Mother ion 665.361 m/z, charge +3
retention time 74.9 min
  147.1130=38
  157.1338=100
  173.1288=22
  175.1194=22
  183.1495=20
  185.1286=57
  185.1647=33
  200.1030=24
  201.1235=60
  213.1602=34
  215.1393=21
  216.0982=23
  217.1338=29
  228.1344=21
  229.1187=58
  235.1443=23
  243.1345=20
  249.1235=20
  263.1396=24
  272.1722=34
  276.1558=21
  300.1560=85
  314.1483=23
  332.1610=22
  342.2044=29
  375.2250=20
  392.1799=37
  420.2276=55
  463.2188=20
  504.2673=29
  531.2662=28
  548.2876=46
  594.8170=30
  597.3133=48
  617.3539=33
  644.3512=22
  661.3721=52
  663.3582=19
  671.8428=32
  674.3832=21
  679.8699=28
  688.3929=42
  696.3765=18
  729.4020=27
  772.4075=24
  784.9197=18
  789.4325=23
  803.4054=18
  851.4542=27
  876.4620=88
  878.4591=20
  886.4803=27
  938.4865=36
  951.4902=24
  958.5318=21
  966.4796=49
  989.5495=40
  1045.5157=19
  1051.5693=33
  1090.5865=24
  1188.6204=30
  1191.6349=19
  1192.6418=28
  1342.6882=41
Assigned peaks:
y1	147.1130
y3	420.2276
y4	548.2876
y5	661.3721
y6	789.4325
y7	876.4620
y8	989.5495
y9	1090.5865
y10	1191.6349
b2	185.1286
b3	300.1560
y5-NH3	644.3512
y6-NH3	772.4075
b11-NH3	1188.6204
a2	157.1338
LDI internal	342.2044
DIY internal	392.1799
Call: ALDIYVQTTLSQLQC(cam)IK
Reliability: 99%
PTMs: carbamidomethylation on C15
Calculated mass: 1993.0554 Da
Measured neutral mass: 1993.061 Da
Termini: one end was not made by the enzyme
Order taken from the database: A1-L2, I4-Q7, C15-I16

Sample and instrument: The digest was prepared with trypsin. Peptides were fragmented with HCD.